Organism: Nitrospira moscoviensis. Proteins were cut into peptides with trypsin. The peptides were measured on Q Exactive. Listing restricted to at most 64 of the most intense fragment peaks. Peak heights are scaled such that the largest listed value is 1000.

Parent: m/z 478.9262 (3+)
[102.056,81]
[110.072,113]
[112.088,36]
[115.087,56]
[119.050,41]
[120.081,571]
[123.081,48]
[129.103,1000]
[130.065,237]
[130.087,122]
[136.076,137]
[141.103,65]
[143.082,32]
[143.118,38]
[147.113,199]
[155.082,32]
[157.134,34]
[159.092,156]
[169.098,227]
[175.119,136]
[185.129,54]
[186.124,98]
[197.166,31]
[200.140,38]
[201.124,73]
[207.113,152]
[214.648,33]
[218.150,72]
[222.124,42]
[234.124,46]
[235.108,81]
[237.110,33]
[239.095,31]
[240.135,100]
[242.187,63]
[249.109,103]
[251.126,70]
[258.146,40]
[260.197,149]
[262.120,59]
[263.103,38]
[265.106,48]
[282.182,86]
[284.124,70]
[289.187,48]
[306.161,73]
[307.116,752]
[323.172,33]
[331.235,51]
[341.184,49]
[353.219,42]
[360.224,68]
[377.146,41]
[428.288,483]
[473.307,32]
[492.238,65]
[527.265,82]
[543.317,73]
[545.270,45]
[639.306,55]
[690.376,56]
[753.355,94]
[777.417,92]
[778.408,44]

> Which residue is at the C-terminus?
It is lysine (K).

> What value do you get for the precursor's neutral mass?
1433.757 Da, where the mass equals 3 times (m/z − 1.00728).

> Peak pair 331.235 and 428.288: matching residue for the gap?
Subtraction gives 97.053, which matches the residue mass of proline (P) (97.053).

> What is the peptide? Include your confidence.
EKWTLSFDPALK [99%]

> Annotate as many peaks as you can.
102.056 a1; 120.081 immonium F; 129.103 y1-H2O; 130.087 y1-NH3; 147.113 y1; 159.092 immonium W; 214.648 y4 2+; 240.135 b2-H2O; 242.187 y2-H2O; 258.146 b2; 260.197 y2; 282.182 int. PAL; 284.124 int. DPA; 331.235 y3; 428.288 y4; 527.265 b4-H2O; 543.317 y5; 545.270 b4; 690.376 y6; 777.417 y7

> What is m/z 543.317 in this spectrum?
The peak at m/z 543.317 belongs to y5, i.e. the last 5 residues (DPALK), charge 1+.

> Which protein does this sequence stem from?
Uncharacterized protein (NITMOv2_0502, A0A0K2G7L3), residues 9 to 20.